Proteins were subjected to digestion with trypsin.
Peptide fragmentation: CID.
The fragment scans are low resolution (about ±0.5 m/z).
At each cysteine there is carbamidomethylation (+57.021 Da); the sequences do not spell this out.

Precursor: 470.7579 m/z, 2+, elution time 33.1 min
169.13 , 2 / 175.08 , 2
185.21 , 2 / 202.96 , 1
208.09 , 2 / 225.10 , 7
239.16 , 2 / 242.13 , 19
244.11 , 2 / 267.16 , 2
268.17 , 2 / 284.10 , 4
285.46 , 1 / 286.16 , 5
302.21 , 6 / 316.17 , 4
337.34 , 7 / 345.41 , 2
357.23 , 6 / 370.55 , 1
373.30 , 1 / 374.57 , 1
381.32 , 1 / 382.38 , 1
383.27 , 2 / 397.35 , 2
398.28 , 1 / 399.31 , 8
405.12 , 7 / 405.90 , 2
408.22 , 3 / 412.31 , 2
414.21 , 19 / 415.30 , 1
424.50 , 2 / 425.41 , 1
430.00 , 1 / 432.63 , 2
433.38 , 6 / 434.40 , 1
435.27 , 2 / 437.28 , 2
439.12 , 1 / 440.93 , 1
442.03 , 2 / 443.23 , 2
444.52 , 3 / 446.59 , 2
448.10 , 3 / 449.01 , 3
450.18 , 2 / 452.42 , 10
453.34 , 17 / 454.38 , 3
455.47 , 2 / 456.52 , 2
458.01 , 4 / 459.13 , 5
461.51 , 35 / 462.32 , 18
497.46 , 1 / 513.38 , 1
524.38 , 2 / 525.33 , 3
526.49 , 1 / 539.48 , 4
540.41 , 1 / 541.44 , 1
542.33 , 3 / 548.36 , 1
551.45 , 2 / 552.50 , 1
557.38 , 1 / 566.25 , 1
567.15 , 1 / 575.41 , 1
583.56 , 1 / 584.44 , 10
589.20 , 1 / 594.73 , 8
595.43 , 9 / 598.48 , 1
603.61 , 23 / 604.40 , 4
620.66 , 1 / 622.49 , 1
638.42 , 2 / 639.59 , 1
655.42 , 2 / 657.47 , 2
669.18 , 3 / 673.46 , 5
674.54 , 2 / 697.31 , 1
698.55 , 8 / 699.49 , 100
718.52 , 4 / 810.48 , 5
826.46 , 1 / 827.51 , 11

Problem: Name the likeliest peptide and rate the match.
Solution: IQDNALTR[Label:13C(6)15N(4)], 99%

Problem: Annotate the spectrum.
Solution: 286.16 [y2 +TR[Label:13C(6)15N(4)]], 399.31 [y3 +L], 584.44 [y5 +NA], 699.49 [y6 +D], 827.51 [y7 +Q], 414.21 [y7^2], 242.13 [b2 +IQ], 357.23 [b3 +D], 542.33 [b5 +NA], 452.42 [y4-H2O], 810.48 [y7-NH3], 225.10 [b2-NH3], 525.33 [b5-NH3], 453.34 [b4-H2O or y4-NH3], 461.51 [precursor-H2O^2], 526.49 [b5-NH3 isotope]